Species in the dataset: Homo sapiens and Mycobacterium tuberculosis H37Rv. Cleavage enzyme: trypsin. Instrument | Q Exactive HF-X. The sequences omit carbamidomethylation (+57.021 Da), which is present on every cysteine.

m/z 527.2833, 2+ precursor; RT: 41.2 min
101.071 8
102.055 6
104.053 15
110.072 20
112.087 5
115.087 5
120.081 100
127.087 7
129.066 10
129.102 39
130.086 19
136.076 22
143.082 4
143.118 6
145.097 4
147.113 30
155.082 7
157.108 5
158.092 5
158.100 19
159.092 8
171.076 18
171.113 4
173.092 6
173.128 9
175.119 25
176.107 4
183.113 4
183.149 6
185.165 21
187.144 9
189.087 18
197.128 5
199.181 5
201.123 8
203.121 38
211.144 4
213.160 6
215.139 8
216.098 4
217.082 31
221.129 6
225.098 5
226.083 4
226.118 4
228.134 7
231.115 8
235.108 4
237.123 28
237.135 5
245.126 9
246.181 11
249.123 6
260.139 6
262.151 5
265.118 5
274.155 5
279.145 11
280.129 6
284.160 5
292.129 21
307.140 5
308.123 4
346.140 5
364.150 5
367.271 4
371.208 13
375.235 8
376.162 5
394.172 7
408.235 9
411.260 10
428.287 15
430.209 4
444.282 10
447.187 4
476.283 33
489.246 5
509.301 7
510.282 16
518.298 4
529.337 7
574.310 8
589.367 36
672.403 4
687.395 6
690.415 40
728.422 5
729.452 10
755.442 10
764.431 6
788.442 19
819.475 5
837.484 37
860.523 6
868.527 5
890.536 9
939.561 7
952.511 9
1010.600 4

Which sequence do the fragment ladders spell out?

Given a precursor m/z of 527.2833 and a charge of 2+, the neutral mass equals 1052.552 Da.

y series from the C-terminal end, starting value H2O + H+ (19.018):
y1 175.119: +156.101 = R
y2 262.151: +87.032 = S
y3 375.235: +113.084 = L/I
y4 476.283: +101.048 = T
y5 589.367: +113.084 = L/I
y6 690.415: +101.048 = T
y7 837.484: +147.069 = F
y8 952.511: +115.027 = D
From the last y ion up to MH+: 101.05 = T

Series: b; read from: N-terminus; start: a proton (1.007):
b2 217.082: +216.075 = a gap, perhaps D + T, or E + S
b3 364.150: +147.068 = F

Peptide match TDFTLTISR; calc. mass 1052.550 Da. Telling L from I takes more than these masses.

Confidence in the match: 99%
Fragment assignments:
m/z 112.087: imm R-NH3
m/z 120.081: imm F
m/z 157.108: y1-H2O
m/z 158.092: y1-NH3
m/z 175.119: y1
m/z 189.087: a2
m/z 217.082: b2
m/z 245.126: y2-NH3
m/z 262.151: y2
m/z 346.140: b3-H2O
m/z 364.150: b3
m/z 375.235: y3
m/z 447.187: b4-H2O
m/z 476.283: y4
m/z 589.367: y5
m/z 672.403: y6-H2O
m/z 690.415: y6
m/z 819.475: y7-H2O
m/z 837.484: y7
m/z 952.511: y8